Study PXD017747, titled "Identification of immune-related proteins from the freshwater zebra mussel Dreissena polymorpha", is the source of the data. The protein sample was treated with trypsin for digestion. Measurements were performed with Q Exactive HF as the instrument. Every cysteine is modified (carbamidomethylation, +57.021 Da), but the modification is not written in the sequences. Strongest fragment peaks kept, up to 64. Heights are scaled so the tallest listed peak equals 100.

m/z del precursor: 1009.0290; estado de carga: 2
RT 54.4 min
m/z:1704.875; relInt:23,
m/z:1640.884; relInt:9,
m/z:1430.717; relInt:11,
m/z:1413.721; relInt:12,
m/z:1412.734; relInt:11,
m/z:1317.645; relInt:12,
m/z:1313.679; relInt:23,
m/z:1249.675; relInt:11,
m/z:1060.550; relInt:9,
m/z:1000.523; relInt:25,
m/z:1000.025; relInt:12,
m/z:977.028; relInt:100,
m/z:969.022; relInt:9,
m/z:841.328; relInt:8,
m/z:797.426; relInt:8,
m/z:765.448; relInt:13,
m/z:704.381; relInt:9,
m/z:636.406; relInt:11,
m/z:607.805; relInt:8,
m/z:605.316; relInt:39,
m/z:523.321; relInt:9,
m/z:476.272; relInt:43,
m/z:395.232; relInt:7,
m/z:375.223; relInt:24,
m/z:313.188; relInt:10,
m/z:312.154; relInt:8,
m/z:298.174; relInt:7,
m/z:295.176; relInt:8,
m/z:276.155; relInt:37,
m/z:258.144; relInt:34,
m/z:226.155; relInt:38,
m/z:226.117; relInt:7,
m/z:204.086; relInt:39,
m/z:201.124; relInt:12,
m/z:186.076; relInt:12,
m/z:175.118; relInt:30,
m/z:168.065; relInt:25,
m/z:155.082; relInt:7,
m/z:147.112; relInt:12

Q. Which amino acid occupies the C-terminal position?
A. K, lysine.

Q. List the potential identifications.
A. KPSPILEQSSM[Oxidation]VVETVEK, 0.98

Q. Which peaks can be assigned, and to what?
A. 147.112 is y1, 201.124 is int(TV), 226.155 is b2, 258.144 is y2-H2O, 276.155 is y2, 295.176 is b3-H2O, 298.174 is int(SPI), 313.188 is b3, 375.223 is y3, 476.272 is y4, 523.321 is b5, 605.316 is y5, 607.805 is b11++, 636.406 is b6, 704.381 is y6, 765.448 is b7, 977.028 is p-CH4SO++, 1000.025 is p-H2O++, 1000.523 is p-NH3++, 1060.550 is y10-CH4SO, 1249.675 is b12-CH4SO, 1313.679 is b12, 1317.645 is y12-CH4SO, 1412.734 is b13, 1704.875 is y15

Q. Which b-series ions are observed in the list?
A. b2, b3, b5, b6, b7, b11, b12 and b13.

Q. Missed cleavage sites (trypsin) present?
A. No site was missed.

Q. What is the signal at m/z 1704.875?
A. That's y15 at m/z 1704.875, in other words the last 15 residues (PILEQSSMVVETVEK), charge 1+.

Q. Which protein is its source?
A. Filamin-A (DPMN_032751, A0A9D4RKE0), residues 728 to 745.